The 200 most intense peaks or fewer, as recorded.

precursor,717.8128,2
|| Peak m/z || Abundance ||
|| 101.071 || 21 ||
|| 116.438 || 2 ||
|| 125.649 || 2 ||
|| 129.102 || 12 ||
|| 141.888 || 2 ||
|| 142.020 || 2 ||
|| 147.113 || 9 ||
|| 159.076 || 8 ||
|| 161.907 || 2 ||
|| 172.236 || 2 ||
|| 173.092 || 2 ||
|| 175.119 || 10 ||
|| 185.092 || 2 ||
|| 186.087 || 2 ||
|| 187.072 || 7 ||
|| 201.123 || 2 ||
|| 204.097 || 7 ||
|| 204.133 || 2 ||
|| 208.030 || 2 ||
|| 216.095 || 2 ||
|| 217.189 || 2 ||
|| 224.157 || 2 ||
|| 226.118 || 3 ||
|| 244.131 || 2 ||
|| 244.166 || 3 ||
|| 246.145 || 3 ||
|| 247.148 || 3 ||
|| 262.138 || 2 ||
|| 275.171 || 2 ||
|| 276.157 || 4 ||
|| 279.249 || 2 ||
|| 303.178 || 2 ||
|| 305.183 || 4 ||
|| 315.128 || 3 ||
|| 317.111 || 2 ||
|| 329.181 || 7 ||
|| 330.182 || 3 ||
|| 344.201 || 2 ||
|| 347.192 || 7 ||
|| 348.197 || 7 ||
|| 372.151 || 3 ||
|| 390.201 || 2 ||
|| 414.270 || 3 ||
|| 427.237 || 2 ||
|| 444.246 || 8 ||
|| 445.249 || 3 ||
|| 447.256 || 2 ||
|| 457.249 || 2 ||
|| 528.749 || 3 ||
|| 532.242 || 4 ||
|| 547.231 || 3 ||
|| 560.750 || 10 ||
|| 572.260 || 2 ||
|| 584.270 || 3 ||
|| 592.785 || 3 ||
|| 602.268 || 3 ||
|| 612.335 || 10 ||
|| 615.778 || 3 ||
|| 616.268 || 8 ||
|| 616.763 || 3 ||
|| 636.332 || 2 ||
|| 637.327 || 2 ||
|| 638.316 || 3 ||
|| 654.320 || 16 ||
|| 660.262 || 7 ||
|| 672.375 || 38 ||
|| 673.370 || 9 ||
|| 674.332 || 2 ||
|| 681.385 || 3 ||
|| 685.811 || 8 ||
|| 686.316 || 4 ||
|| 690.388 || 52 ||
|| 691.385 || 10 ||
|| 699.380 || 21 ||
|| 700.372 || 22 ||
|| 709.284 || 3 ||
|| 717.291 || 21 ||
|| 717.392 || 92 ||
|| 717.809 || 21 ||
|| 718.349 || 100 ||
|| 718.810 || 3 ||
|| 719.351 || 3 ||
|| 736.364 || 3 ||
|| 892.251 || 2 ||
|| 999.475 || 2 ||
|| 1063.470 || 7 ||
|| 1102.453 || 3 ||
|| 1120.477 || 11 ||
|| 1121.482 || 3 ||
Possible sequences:
- DAQGPDDAKM(ox)NEK: 99%
PTMs: oxidation on M10
Intensity explained: 22%
From protein: Sister chromatid cohesion protein PDS5 homolog B (PDS5B, Q9NTI5)
Location: 1052-1064
Species: Homo sapiens
Fragment assignments:
Imm-Q	101.071
y1-H2O	129.102
y1	147.113
a2	159.076
b2	187.072
y2	276.157
b3	315.128
b4	372.151
y3	390.201
y10-CH4SO²⁺	528.749
y9²⁺	532.242
y10²⁺	560.750
y11-H2O²⁺	615.778
y11-NH3²⁺	616.268
parent-CH4SO²⁺	685.811
parent-CH4SO²⁺ M+1	686.316
parent²⁺	717.809
y6	736.364
y9-CH4SO	999.475
y9	1063.470
y10	1120.477
y10 M+1	1121.482

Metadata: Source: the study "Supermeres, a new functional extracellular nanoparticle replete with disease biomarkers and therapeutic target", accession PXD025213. The sample was sourced from Homo sapiens. Digestion protease: trypsin. The fragmentation method was HCD, and the measurements were made on Q Exactive Plus.